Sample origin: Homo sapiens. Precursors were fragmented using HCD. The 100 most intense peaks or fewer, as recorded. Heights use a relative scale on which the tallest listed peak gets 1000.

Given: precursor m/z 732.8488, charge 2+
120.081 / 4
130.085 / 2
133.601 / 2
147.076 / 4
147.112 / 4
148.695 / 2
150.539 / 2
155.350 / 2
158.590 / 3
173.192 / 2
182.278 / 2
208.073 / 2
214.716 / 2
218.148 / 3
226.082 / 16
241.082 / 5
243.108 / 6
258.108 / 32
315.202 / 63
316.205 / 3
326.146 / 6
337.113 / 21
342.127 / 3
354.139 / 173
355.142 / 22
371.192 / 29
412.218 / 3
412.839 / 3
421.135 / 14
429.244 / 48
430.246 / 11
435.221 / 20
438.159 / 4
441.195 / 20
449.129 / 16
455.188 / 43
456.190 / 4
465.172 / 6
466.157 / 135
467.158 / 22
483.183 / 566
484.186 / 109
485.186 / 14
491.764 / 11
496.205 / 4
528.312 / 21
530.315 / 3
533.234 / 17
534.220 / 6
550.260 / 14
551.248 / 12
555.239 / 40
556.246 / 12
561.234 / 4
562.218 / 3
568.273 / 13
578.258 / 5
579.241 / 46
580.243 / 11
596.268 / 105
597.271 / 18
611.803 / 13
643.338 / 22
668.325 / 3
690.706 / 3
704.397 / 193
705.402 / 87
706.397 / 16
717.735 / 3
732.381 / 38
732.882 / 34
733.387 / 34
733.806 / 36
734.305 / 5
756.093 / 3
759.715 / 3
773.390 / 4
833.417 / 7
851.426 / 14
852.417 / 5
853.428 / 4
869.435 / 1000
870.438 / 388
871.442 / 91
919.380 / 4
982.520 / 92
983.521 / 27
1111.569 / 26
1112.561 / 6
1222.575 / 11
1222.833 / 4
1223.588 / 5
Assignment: (-17.03)-QNQELPEDVNPAK
Match probability: 99%
Modified residues: cyclisation to pyroglutamate on the N-terminus
Formula: C62H97N17O24
Calculated monoisotopic mass: 1463.6892 Da
Error: -4.2 ppm
Cleavages seen: 10 of 12
Order not shown by the fragments: Q1-N2, P6-E7
Interpreted peaks: 130.085 -> y1-NH3; 147.112 -> y1; 208.073 -> b2-H2O; 218.148 -> y2; 226.082 -> b2; 243.108 -> NQ internal; 258.108 -> QE internal; 315.202 -> y3; 316.205 -> y3 13C; 326.146 -> a3; 337.113 -> b3-NH3; 342.127 -> PED internal; 354.139 -> b3; 355.142 -> b3 13C; 371.192 -> QEL internal; 412.218 -> y4-NH3; 429.244 -> y4; 430.246 -> y4 13C; 435.221 -> y8++; 441.195 -> PEDV internal; 455.188 -> a4; 456.190 -> a4 13C; 465.172 -> b4-H2O; 466.157 -> b4-NH3; 467.158 -> b4-NH3 13C; 483.183 -> b4; 484.186 -> b4 13C; 485.186 -> b4 13C2; 491.764 -> y9++; 528.312 -> y5; 555.239 -> PEDVN internal; 556.246 -> PEDVN internal 13C; 568.273 -> a5; 578.258 -> b5-H2O; 579.241 -> b5-NH3; 580.243 -> b5-NH3 13C; 596.268 -> b5; 597.271 -> b5 13C; 611.803 -> y11-NH3++; 643.338 -> y6; 668.325 -> y12-H2O++; 851.426 -> y8-H2O; 852.417 -> y8-NH3; 853.428 -> y8-NH3 13C; 869.435 -> y8; 870.438 -> y8 13C; 871.442 -> y8 13C2; 919.380 -> b8-H2O; 982.520 -> y9; 983.521 -> y9 13C; 1111.569 -> y10